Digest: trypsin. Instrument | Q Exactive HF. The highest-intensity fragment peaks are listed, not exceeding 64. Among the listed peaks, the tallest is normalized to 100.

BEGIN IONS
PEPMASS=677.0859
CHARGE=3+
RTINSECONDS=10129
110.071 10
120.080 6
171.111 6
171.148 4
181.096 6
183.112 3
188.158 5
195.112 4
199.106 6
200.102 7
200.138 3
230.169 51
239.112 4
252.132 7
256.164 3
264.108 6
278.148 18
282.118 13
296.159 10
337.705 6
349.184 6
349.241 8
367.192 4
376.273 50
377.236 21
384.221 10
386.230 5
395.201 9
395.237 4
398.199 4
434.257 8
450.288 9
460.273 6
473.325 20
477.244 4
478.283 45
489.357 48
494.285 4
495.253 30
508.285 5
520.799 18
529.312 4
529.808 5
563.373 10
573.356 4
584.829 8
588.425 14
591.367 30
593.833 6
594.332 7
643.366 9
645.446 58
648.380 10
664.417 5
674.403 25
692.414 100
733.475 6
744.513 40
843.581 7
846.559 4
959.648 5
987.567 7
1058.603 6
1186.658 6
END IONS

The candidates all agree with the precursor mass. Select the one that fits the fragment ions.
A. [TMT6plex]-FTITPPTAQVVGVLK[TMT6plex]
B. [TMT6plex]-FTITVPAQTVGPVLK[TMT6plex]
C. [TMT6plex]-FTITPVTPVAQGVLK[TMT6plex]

Choose A, [TMT6plex]-FTITPPTAQVVGVLK[TMT6plex]. Compare the matched b and y ions: 13 for A, 7 for B and 8 for C.

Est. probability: 99%
Peak assignments: y1 (376.27) | y2 (489.36) | y3 (588.43) | y4 (645.45) | y5 (744.51) | y6 (843.58) | b1 (377.24) | b2 (478.28) | b3 (591.37) | b4 (692.41) | b7 (987.57) | b8 (1058.60) | b9 (1186.66) | b2-H2O (460.27) | b3-H2O (573.36) | b4-H2O (674.40) | a1 (349.24) | a2 (450.29) | a3 (563.37) | a4 (664.42) | int. TP-CO (171.11) | int. TP-H2O (181.10) | int. PP (195.11) | int. TP (199.11) | int. AQ (200.10) | int. VVG (256.16) | int. TPP-H2O (278.15) | int. TPP (296.16) | int. PPTA (367.19) | int. QVVG (384.22) | int. PTAQ (398.20) | int. PPTAQ (495.25) | F immonium (120.08) | whole tag (230.17)